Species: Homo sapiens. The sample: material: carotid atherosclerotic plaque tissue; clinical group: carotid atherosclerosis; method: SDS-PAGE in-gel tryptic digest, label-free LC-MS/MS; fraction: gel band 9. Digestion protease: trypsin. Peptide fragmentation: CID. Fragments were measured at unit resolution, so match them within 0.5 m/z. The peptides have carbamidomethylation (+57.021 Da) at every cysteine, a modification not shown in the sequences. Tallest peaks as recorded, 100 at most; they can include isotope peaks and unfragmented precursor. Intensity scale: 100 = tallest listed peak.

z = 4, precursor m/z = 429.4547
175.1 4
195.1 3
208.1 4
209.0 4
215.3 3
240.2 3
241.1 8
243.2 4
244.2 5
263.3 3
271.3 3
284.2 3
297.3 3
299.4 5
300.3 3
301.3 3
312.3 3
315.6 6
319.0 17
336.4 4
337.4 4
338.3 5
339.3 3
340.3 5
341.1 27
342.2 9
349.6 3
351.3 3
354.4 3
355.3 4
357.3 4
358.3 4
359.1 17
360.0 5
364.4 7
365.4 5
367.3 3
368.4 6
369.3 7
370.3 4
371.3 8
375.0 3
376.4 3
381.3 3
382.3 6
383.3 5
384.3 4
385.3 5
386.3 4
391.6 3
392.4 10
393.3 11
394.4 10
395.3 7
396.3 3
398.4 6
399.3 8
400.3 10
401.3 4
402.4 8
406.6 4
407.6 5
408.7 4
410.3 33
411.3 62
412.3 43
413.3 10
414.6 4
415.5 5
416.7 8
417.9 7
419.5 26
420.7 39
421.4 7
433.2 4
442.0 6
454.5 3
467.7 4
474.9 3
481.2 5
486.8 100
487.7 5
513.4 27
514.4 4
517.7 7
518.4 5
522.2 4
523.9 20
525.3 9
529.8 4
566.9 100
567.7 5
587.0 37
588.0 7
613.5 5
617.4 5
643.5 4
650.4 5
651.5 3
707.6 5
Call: not identified